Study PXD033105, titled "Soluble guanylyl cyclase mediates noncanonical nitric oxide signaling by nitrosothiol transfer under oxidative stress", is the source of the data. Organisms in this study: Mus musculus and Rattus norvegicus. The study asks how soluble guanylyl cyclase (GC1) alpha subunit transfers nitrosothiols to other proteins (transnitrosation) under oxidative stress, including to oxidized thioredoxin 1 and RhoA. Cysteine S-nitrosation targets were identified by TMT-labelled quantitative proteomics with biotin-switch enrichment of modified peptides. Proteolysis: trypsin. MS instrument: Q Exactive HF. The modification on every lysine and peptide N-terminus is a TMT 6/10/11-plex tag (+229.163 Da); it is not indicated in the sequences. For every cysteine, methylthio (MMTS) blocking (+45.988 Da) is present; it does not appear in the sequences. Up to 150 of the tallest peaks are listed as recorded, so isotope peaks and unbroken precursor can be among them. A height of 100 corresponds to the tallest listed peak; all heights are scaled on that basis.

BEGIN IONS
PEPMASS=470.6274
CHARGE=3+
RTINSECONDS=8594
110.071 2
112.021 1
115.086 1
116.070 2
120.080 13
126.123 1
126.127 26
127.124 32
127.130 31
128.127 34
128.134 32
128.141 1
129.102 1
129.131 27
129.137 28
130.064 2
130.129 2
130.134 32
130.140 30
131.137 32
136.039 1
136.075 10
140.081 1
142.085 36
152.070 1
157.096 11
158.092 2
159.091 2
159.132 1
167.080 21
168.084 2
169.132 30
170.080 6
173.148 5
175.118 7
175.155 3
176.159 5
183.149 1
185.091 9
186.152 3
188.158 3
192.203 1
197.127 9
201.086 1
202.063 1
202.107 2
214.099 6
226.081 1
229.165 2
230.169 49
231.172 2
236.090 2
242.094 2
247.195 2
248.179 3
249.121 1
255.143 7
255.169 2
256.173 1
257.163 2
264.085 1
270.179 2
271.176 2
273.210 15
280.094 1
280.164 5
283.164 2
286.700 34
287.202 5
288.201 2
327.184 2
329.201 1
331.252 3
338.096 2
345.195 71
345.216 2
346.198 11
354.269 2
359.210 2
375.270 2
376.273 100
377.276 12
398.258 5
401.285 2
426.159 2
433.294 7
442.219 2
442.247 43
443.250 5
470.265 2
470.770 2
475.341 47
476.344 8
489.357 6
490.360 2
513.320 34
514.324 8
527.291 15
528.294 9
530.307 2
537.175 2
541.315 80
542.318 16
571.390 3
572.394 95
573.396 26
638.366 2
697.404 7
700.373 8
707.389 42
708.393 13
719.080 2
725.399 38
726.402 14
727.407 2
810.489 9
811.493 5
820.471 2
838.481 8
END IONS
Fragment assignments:
- y1, 376.273
- y2, 475.341
- y3, 572.394
- y3++, 286.700
- b1, 345.195
- b2, 442.247
- b3, 541.315
- b4, 638.366
- b5, 725.399
- b6, 838.481
- b5-H2O, 707.389
- b6-H2O, 820.471
- a3, 513.320
- a5, 697.404
- a6, 810.489
- int. PS-CO, 157.096
- int. PS-H2O, 167.080
- int. PV-CO, 169.132
- int. PS, 185.091
- int. PV, 197.127
- intact tag, 230.169
- reporter, 126.123
- reporter, 126.127
- reporter, 127.124
- reporter, 127.130
- reporter, 128.127
- reporter, 128.134
- reporter, 128.141
- reporter, 129.131
- reporter, 129.137
- reporter, 130.129
- reporter, 130.134
- reporter, 130.140
- reporter, 131.137
- int. PS-H2O M+1, 168.084
- intact tag M+1, 231.172
- y3++ M+1, 287.202
- b1 M+1, 346.198
- y1 M+1, 377.276
- b2 M+1, 443.250
- y2 M+1, 476.344
- a3 M+1, 514.324
- b3 M+1, 542.318
- y3 M+1, 573.396
- b5-H2O M+1, 708.393
- b5 M+1, 726.402
- b5 M+2, 727.407
- a6 M+1, 811.493
Rank 1: DPVPSLPVK (99%)
PTMs: only the fixed ones | Formula: C60[13C]8H114N12[15N]2O17 | Monoisotopic mass: 1408.8695 Da | Mass error: -6.5 ppm | Bonds covered: 8 of 8 | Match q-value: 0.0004 | Precursor neutral mass: 1408.860 Da